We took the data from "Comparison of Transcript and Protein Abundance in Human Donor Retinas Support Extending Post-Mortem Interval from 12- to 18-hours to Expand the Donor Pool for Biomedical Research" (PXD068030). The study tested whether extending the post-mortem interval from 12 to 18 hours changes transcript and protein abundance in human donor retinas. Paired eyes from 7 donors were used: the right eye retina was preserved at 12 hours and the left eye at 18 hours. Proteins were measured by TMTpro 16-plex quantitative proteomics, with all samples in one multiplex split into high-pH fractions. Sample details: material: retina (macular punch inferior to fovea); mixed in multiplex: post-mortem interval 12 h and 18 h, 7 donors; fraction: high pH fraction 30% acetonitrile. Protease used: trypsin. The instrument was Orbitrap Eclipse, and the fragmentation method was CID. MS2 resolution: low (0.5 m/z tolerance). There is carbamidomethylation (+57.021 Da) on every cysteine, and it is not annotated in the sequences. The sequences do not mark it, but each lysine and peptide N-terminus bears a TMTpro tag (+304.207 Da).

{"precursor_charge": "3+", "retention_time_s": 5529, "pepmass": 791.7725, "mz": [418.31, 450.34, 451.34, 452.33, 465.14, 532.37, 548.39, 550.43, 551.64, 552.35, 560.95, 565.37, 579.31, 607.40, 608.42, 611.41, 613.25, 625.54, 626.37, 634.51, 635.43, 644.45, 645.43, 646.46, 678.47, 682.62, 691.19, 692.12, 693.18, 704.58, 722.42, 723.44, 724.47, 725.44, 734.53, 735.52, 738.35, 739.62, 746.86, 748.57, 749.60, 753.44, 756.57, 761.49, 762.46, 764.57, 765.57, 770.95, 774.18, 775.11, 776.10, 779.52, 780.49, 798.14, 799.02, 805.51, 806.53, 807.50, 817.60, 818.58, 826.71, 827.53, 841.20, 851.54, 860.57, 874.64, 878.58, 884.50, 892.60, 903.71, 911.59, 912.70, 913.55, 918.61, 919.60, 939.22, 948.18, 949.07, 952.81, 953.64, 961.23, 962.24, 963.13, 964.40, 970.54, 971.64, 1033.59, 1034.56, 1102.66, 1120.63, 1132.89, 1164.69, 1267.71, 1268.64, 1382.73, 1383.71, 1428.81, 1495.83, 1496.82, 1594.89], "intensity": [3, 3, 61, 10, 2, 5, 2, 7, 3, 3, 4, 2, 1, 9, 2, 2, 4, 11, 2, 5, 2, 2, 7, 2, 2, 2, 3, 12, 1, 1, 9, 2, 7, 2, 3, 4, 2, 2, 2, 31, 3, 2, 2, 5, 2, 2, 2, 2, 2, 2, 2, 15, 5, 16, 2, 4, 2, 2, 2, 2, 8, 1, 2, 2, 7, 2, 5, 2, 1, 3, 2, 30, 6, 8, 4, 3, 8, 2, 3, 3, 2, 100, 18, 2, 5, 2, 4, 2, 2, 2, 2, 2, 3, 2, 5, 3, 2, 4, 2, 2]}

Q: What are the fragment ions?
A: 962.24 [b16^2], 451.34 [y1], 748.57 [b11^2], 912.70 [b15^2 or y14-H2O^2], 798.14 [b12^2], 779.52 [y5], 692.12 [b10^2], 625.54 [b9-H2O^2], 452.33 [y1 13C], 722.42 [y4], 607.40 [y3], 826.71 [b13^2], 918.61 [b6], 550.43 [y2], 645.43 [b4], 860.57 [y6-H2O], 878.58 [y6], 761.49 [y5-H2O], 1382.73 [b10], 780.49 [y5 13C], 634.51 [b9^2], 560.95 [b8^2], 919.60 [b6 13C], 1033.59 [b7], 805.51 [b5], 1495.83 [b11], 1383.71 [b10 13C], 1267.71 [b9], 1268.64 [b9 13C], 1496.82 [b11 13C], 608.42 [y3 13C], 646.46 [b4 13C], 1594.89 [b12], 723.44 [y4 13C], 1034.56 [b7 13C], 806.53 [b5 13C], 1120.63 [b8]

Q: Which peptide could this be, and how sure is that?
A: GGILCIDSFDIVGDGVK - almost certain, 99%

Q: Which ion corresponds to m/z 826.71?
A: m/z 826.71 is b13^2: the first 13 residues (GGILCIDSFDIVG), charge 2+.

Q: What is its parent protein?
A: BBSome complex member BBS7 (BBS7, Q8IWZ6), residues 239 to 255.

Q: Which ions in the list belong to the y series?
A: y1, y2, y3, y4, y5 and y6.

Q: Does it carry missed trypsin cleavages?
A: No missed sites.